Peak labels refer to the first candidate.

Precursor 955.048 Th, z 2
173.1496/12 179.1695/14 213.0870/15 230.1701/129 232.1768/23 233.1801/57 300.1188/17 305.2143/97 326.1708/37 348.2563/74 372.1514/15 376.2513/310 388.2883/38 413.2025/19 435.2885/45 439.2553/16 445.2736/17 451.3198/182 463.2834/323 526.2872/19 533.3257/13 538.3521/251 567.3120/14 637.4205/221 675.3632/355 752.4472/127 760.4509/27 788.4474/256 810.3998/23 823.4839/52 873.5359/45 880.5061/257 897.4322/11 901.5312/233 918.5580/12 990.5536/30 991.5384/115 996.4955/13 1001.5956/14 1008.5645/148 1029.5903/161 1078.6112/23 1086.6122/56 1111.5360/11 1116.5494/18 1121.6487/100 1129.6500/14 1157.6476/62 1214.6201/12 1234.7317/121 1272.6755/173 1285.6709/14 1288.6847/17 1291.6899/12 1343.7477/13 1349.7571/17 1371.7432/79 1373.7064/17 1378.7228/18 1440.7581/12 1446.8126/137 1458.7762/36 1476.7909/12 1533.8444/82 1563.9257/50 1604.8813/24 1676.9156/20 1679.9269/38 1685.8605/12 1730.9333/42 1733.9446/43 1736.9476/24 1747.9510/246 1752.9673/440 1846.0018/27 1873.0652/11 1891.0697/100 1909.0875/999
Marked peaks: 451.3198 y1, 538.3521 y2, 637.4205 y3, 752.4472 y4, 823.4839 y5, 880.5061 y6, 1008.5645 y7, 1121.6487 y8, 1234.7317 y9, 1349.7571 y10, 1446.8126 y11, 1533.8444 y12, 376.2513 b1, 463.2834 b2, 675.3632 b4, 788.4474 b5, 901.5312 b6, 1029.5903 b7, 1086.6122 b8, 1157.6476 b9, 1272.6755 b10, 1371.7432 b11, 1458.7762 b12, 990.5536 y7-H2O, 991.5384 y7-NH3, 445.2736 b2-H2O, 1440.7581 b12-H2O, 348.2563 a1, 435.2885 a2, 760.4509 a5, 873.5359 a6, 1001.5956 a7, 1129.6500 a9, 1343.7477 a11, 1909.0875 prec, 213.0870 internal PD, 300.1188 internal SPD, 326.1708 internal PDL, 372.1514 internal QGAD, 413.2025 internal SPDL, 439.2553 internal PDLI, 567.3120 internal PDLIQ, 305.2143 cleaved tag
Plausible peptides:
- [+304.2071]-ASPDLIQGADVSK[+304.2071] (high)
Mods: a TMTpro tag on the N-terminus and a TMTpro tag on K13 | Monoisotopic mass: 1908.0813 Da | Explained intensity: 77% | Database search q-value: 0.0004 | Protein: Xin actin-binding repeat-containing protein 1-like (LOC103065898, A0A9F5MTW9) | Position in protein: 364-376 | Organism: Python bivittatus | Observed mass: 1908.081 Da

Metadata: Sample organism: Python bivittatus. The sample was digested using trypsin. Run on Q Exactive HF-X. Note that fragments of known charge are reported as if singly charged.